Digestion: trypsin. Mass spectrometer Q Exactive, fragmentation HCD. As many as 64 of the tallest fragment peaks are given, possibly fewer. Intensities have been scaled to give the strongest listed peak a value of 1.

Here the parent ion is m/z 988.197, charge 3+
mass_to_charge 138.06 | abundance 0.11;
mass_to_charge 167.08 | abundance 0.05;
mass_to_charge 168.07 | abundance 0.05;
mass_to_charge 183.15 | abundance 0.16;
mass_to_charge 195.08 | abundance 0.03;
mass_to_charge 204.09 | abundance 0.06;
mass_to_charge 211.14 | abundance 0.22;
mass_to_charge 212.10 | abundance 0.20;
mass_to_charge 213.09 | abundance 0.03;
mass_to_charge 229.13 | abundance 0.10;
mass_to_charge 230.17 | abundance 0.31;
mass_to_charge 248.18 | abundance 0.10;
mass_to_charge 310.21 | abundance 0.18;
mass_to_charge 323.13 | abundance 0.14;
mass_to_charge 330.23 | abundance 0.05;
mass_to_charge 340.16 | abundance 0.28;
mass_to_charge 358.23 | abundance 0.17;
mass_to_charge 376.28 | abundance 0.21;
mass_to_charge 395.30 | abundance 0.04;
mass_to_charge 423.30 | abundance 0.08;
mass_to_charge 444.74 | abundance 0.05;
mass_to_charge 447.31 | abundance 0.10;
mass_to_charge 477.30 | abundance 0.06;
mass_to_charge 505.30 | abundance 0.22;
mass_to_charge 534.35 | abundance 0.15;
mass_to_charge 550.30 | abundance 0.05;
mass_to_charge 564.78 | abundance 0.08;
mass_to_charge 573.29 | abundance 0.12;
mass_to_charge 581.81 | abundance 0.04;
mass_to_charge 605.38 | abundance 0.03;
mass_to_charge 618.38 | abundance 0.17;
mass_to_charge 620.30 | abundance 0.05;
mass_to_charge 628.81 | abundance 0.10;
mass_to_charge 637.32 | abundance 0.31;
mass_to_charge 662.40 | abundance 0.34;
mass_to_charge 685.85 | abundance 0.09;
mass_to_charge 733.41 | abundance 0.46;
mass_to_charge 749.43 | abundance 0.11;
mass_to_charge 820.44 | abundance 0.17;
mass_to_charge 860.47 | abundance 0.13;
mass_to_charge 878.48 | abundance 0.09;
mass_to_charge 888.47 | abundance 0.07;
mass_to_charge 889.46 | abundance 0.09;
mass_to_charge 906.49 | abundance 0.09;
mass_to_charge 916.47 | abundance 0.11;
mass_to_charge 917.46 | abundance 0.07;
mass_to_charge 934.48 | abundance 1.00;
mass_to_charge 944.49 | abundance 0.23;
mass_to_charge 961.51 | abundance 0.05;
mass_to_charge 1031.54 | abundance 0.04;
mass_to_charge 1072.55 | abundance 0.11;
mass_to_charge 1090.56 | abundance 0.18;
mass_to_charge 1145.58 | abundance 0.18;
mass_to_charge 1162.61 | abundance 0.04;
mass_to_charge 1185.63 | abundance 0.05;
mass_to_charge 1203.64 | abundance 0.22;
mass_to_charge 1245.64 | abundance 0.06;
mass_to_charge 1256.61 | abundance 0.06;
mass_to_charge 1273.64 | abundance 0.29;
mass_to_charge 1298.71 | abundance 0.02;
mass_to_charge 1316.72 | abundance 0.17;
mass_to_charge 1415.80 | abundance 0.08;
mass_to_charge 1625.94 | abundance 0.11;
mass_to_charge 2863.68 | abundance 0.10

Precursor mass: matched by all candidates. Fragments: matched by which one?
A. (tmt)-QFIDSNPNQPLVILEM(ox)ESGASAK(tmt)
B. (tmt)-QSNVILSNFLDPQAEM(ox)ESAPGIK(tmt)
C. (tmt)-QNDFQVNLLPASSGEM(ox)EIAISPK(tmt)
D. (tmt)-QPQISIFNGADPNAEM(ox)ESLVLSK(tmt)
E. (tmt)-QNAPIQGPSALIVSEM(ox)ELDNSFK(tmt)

A.

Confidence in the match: 0.90
Fragment annotation: 376.28 = y1, 447.31 = y2, 534.35 = y3, 605.38 = y4, 662.40 = y5, 749.43 = y6, 878.48 = y7, 358.23 = b1, 505.30 = b2, 618.38 = b3, 733.41 = b4, 820.44 = b5, 934.48 = b6, 1031.54 = b7, 1145.58 = b8, 1273.64 = b9, 860.47 = y7-H2O, 961.51 = y8-CH4SO, 1090.56 = y9-CH4SO, 1203.64 = y10-CH4SO, 1316.72 = y11-CH4SO, 1415.80 = y12-CH4SO, 1625.94 = y14-CH4SO, 916.47 = b6-H2O, 917.46 = b6-NH3, 1256.61 = b9-NH3, 330.23 = a1, 477.30 = a2, 906.49 = a6, 1245.64 = a9, 183.15 = int(PL-CO), 211.14 = int(PL), 212.10 = int(NP), 310.21 = int(PLV), 340.16 = int(PNQ), 423.30 = int(PLVI), 550.30 = int(PNQPL), 230.17 = cleaved tag